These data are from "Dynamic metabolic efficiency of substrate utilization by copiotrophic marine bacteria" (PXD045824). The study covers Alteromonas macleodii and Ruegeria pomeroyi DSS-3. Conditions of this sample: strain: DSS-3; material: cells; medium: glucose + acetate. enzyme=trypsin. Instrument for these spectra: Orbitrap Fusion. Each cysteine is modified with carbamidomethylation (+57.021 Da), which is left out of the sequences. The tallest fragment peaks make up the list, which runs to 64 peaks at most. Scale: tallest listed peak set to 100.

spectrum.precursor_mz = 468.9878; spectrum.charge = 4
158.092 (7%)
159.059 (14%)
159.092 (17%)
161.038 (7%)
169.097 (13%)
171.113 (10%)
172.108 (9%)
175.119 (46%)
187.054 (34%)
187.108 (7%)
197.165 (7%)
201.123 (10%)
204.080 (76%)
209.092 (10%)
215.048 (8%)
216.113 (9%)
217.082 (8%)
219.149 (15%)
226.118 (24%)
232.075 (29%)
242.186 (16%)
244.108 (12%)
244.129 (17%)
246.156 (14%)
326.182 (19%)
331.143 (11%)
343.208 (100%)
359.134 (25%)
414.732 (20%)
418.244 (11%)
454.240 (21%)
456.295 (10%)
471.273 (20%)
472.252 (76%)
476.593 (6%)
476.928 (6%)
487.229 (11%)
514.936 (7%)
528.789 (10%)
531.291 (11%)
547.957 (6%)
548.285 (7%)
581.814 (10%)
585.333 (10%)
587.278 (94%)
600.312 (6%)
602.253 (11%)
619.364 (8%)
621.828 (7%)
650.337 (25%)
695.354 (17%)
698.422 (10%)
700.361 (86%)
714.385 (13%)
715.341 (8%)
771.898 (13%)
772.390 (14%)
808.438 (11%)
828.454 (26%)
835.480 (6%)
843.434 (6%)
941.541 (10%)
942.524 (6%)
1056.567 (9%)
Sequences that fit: {"CAVDKGWDLKIDEPAR": 0.99}
Precursor error: +1.1 ppm
Bonds covered: 14 of 15
Taxon: Ruegeria pomeroyi
Order not fixed by the main ion series: C1-A2
Peaks accounted for:
| m/z | ion |
|---|---|
| 158.09 | y1-NH3 |
| 159.09 | W immonium |
| 169.10 | internal PA |
| 171.11 | internal AV |
| 172.11 | y3^2+ |
| 175.12 | y1 |
| 204.08 | a2 |
| 216.11 | internal GW-CO |
| 232.08 | b2 |
| 242.19 | internal LK |
| 244.11 | internal GW |
| 244.13 | internal DK |
| 246.16 | y2 |
| 326.18 | y3-NH3 |
| 331.14 | b3 |
| 343.21 | y3 |
| 359.13 | internal GWD |
| 414.73 | y7^2+ |
| 454.24 | y4-H2O |
| 471.27 | y8^2+ |
| 472.25 | y4 |
| 476.59 | y12^3+ |
| 476.93 | y12^3+ isotope |
| 487.23 | internal DKGW |
| 514.94 | y13^3+ |
| 528.79 | y9^2+ |
| 547.96 | y14^3+ |
| 587.28 | y5 |
| 621.83 | y10^2+ |
| 650.34 | y11^2+ |
| 700.36 | y6 |
| 714.39 | y12^2+ |
| 771.90 | y13^2+ |
| 828.45 | y7 |
| 941.54 | y8 |
| 1056.57 | y9 |